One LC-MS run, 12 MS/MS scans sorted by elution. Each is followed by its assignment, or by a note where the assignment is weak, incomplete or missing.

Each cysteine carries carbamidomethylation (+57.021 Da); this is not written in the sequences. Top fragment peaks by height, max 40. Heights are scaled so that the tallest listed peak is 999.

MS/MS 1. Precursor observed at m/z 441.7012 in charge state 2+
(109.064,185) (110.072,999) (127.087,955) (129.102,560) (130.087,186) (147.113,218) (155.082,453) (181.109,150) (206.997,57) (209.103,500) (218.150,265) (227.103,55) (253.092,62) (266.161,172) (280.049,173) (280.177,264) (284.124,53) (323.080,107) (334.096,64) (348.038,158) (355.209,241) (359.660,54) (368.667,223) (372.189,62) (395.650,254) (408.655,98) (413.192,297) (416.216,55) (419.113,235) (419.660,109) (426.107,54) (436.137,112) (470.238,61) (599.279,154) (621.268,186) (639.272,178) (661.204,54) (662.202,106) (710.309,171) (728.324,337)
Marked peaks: 218.15 y2 +KA, 355.21 y3 +H, 470.24 y4 +D, 599.28 y5 +E, 728.32 y6 +E, 413.19 y7++ +P, 155.08 b2 +GP, 284.12 b3 +E, 710.31 y6-H2O, 127.09 a2, 227.10 int PE, 253.09 int DH, 266.16 int HK, 110.07 Imm-H
Candidates:
* GPEEDHKA (prob. 0.99)
Modifications: none; Molecular formula: C36H55N11O15; Bond coverage: 6 of 7; Measured neutral mass: 881.388 Da

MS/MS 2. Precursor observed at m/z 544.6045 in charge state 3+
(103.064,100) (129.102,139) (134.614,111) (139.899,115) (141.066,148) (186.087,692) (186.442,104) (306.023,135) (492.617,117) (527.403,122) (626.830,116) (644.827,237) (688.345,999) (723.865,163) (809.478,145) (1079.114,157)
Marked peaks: 644.83 y13++, 688.35 y14++ +S, 723.87 y15++ +A, 186.09 b3 +GGA, 129.10 y1-H2O
Candidates:
* GGAASGSDSADKKAQGPK (prob. 0.60)
* anything else (prob. 0.40)
Measured neutral mass: 1630.792 Da

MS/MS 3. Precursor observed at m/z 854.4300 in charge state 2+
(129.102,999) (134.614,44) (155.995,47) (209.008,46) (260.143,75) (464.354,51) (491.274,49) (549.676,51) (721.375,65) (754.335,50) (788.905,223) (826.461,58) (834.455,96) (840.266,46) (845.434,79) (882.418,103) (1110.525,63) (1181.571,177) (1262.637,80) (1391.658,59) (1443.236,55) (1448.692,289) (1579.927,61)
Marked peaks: 491.27 y4, 721.38 y6 +ET, 834.46 y7 +L, 1262.64 y11, 1448.69 y13 +GE, 788.91 y14++ +K, 260.14 b2 +MK, 129.10 y1-H2O, 845.43 precursor-H2O++
Candidates:
* MKGEAEDILETEKSK (prob. 0.90)
Modifications: none; Molecular formula: C71H122N18O28S; Bond coverage: 6 of 14; Measured neutral mass: 1706.845 Da

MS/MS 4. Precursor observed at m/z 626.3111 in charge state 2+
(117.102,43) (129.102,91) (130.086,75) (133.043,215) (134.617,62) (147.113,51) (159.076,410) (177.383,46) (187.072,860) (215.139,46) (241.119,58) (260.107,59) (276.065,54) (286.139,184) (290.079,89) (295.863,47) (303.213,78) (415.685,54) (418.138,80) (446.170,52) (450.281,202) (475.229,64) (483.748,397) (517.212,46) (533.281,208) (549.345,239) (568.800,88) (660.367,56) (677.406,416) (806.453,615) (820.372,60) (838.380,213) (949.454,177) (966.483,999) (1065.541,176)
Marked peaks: 147.11 y1 +K, 303.21 y2 +R, 450.28 y3 +F, 549.35 y4 +V, 677.41 y5 +Q, 806.45 y6 +E, 966.48 y7 +C, 483.75 y7++, 1065.54 y8 +V, 533.28 y8++, 568.80 y9++ +A, 187.07 b2 +DA, 286.14 b3 +V, 446.17 b4 +C, 129.10 y1-H2O, 130.09 y1-NH3, 949.45 y7-NH3, 475.23 y7-NH3++, 159.08 a2, 260.11 int VC, 290.08 int CE, 418.14 int CEQ, 133.04 Imm-C(cam)
Candidates:
* DAVCEQVFRK (prob. 0.99)
Modifications: only the fixed ones; Molecular formula: C53H86N16O17S; Bond coverage: 9 of 9; Measured neutral mass: 1250.608 Da

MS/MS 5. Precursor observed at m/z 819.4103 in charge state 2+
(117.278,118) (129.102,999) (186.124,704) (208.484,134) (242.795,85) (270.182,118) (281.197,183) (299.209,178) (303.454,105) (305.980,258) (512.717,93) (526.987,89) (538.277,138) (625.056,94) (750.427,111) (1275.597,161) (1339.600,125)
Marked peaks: 538.28 y4, 750.43 y6 +VL, 1339.60 y11, 186.12 b2 +GK, 299.21 b3 +I, 129.10 y1-H2O, 281.20 b3-H2O
Candidates:
* GKIEEDSEVLMM[+15.9949]IK (prob. 0.50)
* GKIEEDSEVLM[+15.9949]MIK (prob. 0.40)
Measured neutral mass: 1636.806 Da

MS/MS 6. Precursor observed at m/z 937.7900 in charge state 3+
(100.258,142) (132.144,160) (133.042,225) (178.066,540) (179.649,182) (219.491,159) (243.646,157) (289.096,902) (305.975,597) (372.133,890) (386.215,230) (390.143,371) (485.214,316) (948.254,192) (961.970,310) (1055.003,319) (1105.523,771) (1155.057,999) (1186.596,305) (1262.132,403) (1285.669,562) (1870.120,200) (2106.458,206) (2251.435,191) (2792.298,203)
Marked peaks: 386.22 y3 +PNR, 1186.60 y10, 1285.67 y11 +V, 961.97 y16++, 1055.00 y17++ +W, 1105.52 y18++ +T, 1155.06 y19++ +V, 1262.13 y21++ +TI, 289.10 b2 +CQ, 390.14 b3 +T, 372.13 b3-H2O, 485.21 b4-H2O, 133.04 a1
Candidates:
* CQTIVTWEEEHLVCVQKGEVPNR (prob. 0.90)
Modifications: only the fixed ones; Molecular formula: C120H191N35O39S2; Bond coverage: 9 of 22; Measured neutral mass: 2810.348 Da

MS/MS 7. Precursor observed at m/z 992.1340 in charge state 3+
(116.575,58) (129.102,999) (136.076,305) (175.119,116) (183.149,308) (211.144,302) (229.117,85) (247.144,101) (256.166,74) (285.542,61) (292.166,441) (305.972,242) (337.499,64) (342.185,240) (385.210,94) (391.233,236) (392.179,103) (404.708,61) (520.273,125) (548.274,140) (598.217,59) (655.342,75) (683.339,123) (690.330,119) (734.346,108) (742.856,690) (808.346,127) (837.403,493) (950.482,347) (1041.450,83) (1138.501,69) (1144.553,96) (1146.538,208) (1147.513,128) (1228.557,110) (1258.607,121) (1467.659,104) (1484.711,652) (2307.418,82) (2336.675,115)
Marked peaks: 175.12 y1 +R, 690.33 y5, 837.40 y6 +F, 950.48 y7 +I, 1144.55 y9 +GH, 1258.61 y10 +N, 1484.71 y12 +PE, 742.86 y12++, 1041.45 y17++, 1146.54 y19++ +PI, 292.17 b2 +YK, 391.23 b3 +V, 520.27 b4 +E, 683.34 b5 +Y, 1467.66 y12-NH3, 734.35 y12-NH3++, 655.34 a5, 183.15 int PI-CO, 211.14 int PI, 229.12 int VE, 342.19 int PIM, 392.18 int VEY, 136.08 Imm-Y
Candidates:
* YKVEYPIMYSTDPENGHIFNCIQR (prob. 0.99)
Modifications: only the fixed ones; Molecular formula: C133H196N34O40S2; Bond coverage: 12 of 23; Measured neutral mass: 2973.380 Da

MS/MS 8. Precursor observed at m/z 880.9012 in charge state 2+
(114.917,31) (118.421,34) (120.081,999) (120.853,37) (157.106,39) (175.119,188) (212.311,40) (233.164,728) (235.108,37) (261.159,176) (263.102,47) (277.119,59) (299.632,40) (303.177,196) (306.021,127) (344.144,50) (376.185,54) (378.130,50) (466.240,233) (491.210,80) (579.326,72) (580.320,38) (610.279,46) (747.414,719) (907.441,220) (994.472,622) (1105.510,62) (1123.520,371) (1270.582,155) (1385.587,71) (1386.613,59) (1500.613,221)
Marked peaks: 175.12 y1 +R, 303.18 y2 +Q, 466.24 y3 +Y, 579.33 y4 +L, 747.41 y6 +PA, 907.44 y7 +C, 994.47 y8 +S, 1123.52 y9 +E, 1270.58 y10 +F, 1500.61 y12 +DD, 261.16 b2 +FL, 376.19 b3 +D, 491.21 b4 +D, 157.11 y1-H2O, 1105.51 y9-H2O, 233.16 a2, 235.11 int DF-CO, 263.10 int DF, 277.12 int FE, 344.14 int LDD, 378.13 int DDF, 120.08 Imm-F
Candidates:
* FLDDFESCPALYQR (prob. 0.99)
Modifications: only the fixed ones; Molecular formula: C79H113N19O25S; Bond coverage: 11 of 13; Measured neutral mass: 1759.788 Da

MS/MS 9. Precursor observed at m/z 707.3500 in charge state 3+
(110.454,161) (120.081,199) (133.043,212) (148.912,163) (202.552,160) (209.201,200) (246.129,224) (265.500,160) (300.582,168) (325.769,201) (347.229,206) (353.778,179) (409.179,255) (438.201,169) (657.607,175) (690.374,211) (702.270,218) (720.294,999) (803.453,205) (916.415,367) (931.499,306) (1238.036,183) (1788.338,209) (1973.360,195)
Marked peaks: 347.23 y3 +LSK, 690.37 y6 +DDI, 803.45 y7 +L, 931.50 y8 +Q, 720.29 b6, 409.18 b7++ +P, 916.42 b8 +V, 120.08 Imm-F, 133.04 Imm-C(cam)
Candidates:
* FGRDEDPVCLQLDDILSK (prob. 0.90)
Modifications: only the fixed ones; Molecular formula: C91H146N24O32S; Bond coverage: 7 of 17; Measured neutral mass: 2119.028 Da

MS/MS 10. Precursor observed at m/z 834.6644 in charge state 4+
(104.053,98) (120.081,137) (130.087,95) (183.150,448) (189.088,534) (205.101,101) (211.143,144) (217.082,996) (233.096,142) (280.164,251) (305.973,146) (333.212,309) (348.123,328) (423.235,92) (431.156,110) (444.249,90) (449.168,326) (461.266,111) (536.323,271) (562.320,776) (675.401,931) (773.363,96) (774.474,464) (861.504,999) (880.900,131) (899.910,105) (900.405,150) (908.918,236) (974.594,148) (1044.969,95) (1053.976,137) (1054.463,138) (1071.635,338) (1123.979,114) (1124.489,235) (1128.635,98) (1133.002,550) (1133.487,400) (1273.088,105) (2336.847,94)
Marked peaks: 333.21 y3 +SVK, 461.27 y4 +Q, 562.32 y5 +T, 675.40 y6 +L, 774.47 y7 +V, 861.50 y8 +S, 974.59 y9 +L, 1071.64 y10 +P, 536.32 y10++, 217.08 b2 +SE, 348.12 b3 +M, 449.17 b4 +T, 1053.98 b17++, 1133.00 b19++ +TG, 130.09 y1-NH3, 444.25 y4-NH3, 431.16 b4-H2O, 1044.97 b17-H2O++, 1123.98 b19-H2O++, 1124.49 b19-NH3++, 1273.09 b22-NH3++, 189.09 a2, 183.15 int PL-CO, 205.10 int MT-CO, 211.14 int PL, 233.10 int MT, 104.05 Imm-M, 120.08 Imm-F
Candidates:
* SEMTPEELQKREEEEFNTGPLSVLTQSVK (prob. 0.90)
Modifications: none; Molecular formula: C142H231N37O53S; Bond coverage: 12 of 28; Measured neutral mass: 3334.628 Da

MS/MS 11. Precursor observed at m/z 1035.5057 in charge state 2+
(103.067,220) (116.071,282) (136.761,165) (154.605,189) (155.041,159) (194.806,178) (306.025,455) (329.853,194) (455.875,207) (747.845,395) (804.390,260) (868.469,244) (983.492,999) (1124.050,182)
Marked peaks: 116.07 y1 +P, 868.47 b8, 983.49 b9 +D, 747.85 b14-H2O++, 804.39 b15-H2O++
Candidates:
* DGKLHFGIDPDDTTITDLP (prob. 0.60)
* anything else (prob. 0.40)
Measured neutral mass: 2068.997 Da

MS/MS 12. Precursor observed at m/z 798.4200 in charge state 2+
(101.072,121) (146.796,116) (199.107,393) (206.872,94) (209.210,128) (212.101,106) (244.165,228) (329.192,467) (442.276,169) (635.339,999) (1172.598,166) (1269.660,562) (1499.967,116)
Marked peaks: 329.19 y3 +PGR, 442.28 y4 +L, 1269.66 y11, 635.34 y11++, 199.11 b2 +[+42.0106]-GV, 212.10 int PN, 101.07 Imm-Q
Candidates:
* [+42.0106]-GVQPPNFSWVLPGR (prob. 0.90)
Modifications: acetylation on the N-terminus; Molecular formula: C75H110N20O19; Bond coverage: 4 of 13; Measured neutral mass: 1594.825 Da

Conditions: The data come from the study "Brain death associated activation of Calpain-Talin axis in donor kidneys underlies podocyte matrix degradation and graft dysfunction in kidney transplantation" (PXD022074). Biological source: Homo sapiens. enzyme=trypsin. Instrument used: Q Exactive HF.